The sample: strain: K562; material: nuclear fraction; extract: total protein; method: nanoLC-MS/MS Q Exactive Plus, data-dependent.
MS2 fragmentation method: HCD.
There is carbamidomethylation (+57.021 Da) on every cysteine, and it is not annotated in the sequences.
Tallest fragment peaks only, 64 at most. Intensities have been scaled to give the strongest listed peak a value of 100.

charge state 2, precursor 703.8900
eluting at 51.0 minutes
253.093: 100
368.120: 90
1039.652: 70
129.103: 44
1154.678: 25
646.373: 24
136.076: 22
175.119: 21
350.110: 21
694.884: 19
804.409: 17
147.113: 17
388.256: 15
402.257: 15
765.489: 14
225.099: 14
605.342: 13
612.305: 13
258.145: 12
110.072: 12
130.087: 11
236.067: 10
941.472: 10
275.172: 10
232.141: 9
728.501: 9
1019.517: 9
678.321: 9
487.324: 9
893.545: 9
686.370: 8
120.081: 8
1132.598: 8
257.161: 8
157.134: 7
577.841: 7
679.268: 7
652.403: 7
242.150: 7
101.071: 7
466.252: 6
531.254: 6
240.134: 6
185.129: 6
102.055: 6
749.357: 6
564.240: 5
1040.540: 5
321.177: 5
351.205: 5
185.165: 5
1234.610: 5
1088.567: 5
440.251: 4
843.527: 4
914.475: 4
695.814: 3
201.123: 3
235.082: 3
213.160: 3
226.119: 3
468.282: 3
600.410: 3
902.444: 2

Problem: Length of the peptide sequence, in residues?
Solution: A total of 12 residues.

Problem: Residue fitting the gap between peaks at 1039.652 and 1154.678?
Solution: The gap comes to 115.026. The residue that fits is aspartate (D), residue mass 115.027.

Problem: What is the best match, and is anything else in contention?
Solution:
#1 DHDPVDKIVLQK (90%)

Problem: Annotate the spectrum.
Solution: 101.071 imm(Q); 110.072 imm(H); 129.103 y1-H2O+; 130.087 y1-NH3+; 147.113 y1+; 185.165 int. IV-CO; 213.160 int. IV; 225.099 a2+; 235.082 b2-H2O+; 242.150 int. LQ; 253.093 b2+; 257.161 y2-H2O+; 258.145 y2-NH3+; 275.172 y2+; 350.110 b3-H2O+; 368.120 b3+; 388.256 y3+; 440.251 int. PVDK; 487.324 y4+; 564.240 b5+; 577.841 y10++; 600.410 y5+; 646.373 y11++; 652.403 int. PVDKIV; 679.268 b6+; 694.884 prec-H2O++; 728.501 y6+; 843.527 y7+; 902.444 b8-H2O+; 1019.517 b9+; 1039.652 y9+; 1132.598 b10+; 1154.678 y10+

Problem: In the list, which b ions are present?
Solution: b2, b3, b5, b6, b9 and b10.

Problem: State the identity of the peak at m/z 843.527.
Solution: It is y7+ at m/z 843.527: the last 7 residues (DKIVLQK), charge 1+.